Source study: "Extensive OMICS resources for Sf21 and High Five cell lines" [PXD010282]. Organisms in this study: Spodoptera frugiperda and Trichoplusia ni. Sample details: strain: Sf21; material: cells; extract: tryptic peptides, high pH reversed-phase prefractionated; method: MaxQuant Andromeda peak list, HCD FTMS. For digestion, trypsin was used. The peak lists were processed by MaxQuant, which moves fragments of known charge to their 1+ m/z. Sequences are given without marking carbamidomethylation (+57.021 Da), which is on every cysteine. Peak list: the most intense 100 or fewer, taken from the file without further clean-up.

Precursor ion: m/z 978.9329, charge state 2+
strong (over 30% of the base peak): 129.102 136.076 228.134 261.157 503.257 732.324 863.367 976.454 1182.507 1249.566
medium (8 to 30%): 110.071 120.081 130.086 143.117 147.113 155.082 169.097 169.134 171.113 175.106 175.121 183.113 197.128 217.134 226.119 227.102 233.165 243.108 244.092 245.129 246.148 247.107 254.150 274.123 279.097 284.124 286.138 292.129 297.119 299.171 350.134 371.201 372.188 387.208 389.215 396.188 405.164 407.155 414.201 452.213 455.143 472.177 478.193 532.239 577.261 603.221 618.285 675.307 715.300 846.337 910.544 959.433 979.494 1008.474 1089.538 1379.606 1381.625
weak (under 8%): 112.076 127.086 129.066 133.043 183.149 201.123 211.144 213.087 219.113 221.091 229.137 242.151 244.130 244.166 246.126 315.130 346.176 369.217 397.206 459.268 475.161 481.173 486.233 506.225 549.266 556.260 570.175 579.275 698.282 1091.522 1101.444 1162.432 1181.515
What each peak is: 147.113 -> y1 +K | 261.157 -> y2 +N | 389.215 -> y3 +Q | 503.257 -> y4 +N | 618.285 -> y5 +D | 675.307 -> y6 +G | 732.324 -> y7 +G | 863.367 -> y8 +M | 976.454 -> y9 +I | 1089.538 -> y10 +L | 1249.566 -> y11 +C | 129.066 -> b2 +GA | 228.134 -> b3 +V | 299.171 -> b4 +A | 414.201 -> b5 +D | 577.261 -> b6 +Y | 129.102 -> y1-H2O | 130.086 -> y1-NH3 | 244.130 -> y2-NH3 | 371.201 -> y3-H2O | 372.188 -> y3-NH3 | 486.233 -> y4-NH3 | 715.300 -> y7-NH3 | 846.337 -> y8-NH3 | 959.433 -> y9-NH3 | 396.188 -> b5-H2O | 549.266 -> a6 | 143.117 -> int. AV-CO | 171.113 -> int. AV | 242.151 -> int. AVA | 243.108 -> int. NQ | 246.126 -> int. CL-CO | 274.123 -> int. CL | 279.097 -> int. DY | 286.138 -> int. VAD | 350.134 -> int. ADY | 387.208 -> int. CLI | 405.164 -> int. MCL | 455.143 -> int. YMC | 472.177 -> int. DNQN | 481.173 -> int. ADYM | 133.043 -> imm. C(cam) | 136.076 -> imm. Y | 229.137 -> b3 isotope
Possible peptides:
1) GAVADYMCLIMGGDNQNK (near certain)
Elemental formula: C80H129N23O28S3
Calculated mass: 1955.8540 Da
Share of listed intensity explained: 59%
Bond coverage: 16 of 17
Precursor neutral mass: 1955.851 Da
Order not fixed by the main ion series: G1-A2